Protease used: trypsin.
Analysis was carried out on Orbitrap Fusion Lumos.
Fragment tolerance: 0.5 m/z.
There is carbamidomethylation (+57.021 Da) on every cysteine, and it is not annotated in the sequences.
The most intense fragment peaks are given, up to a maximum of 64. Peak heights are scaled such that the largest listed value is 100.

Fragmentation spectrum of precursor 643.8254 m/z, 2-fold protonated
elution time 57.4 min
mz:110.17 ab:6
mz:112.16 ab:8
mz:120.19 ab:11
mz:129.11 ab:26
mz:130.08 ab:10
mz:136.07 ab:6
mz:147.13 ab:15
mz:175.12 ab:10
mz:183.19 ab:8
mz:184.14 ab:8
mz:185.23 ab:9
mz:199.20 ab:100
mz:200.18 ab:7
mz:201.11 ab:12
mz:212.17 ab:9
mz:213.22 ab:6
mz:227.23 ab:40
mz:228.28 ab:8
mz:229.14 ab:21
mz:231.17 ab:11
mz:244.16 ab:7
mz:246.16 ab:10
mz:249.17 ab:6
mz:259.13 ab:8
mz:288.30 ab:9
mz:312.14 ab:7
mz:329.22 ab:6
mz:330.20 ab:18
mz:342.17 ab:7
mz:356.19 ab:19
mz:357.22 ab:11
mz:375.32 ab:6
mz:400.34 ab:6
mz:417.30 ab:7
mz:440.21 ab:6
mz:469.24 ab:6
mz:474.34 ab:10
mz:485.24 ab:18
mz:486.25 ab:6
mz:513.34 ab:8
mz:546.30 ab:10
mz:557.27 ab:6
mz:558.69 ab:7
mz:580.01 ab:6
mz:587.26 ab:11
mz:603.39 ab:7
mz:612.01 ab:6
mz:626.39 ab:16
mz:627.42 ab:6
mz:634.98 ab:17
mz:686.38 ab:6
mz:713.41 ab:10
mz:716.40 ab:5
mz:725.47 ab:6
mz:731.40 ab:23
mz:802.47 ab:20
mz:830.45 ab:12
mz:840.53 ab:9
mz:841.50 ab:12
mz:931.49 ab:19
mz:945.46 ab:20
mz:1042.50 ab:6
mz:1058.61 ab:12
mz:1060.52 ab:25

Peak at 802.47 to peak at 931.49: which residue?
Difference 129.02, in line with glutamate (E) (residue mass 129.04).

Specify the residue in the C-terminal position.
Lysine [K].

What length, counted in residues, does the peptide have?
Peptide length = 12 residues.

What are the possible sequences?
[Acetyl]-ALEEAGAEVEVK, probability 0.85

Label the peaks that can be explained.
y(1)-H2O+ 129.11, y(1)+ 147.13, a(2)+ 199.20, b(2)+ 227.23, y(2)-NH3+ 229.14, y(2)+ 246.16, b(3)+ 356.19, y(3)+ 375.32, y(4)+ 474.34, b(4)+ 485.24, b(4)+ isotope 486.25, y(11)++ 587.26, y(5)+ 603.39, precursor-H2O++ 634.98, y(7)-H2O+ 713.41, y(7)+ 731.40, y(8)+ 802.47, y(9)+ 931.49, y(10)-H2O+ 1042.50, y(10)+ 1060.52

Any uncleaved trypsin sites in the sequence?
No missed cleavages.

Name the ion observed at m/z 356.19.
At m/z 356.19 the ion is b(3)+, which denotes the first 3 residues (ALE), charge 1+.

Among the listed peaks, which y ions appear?
y1, y2, y3, y4, y5, y7, y8, y9, y10 and y11.

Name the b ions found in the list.
b2, b3 and b4.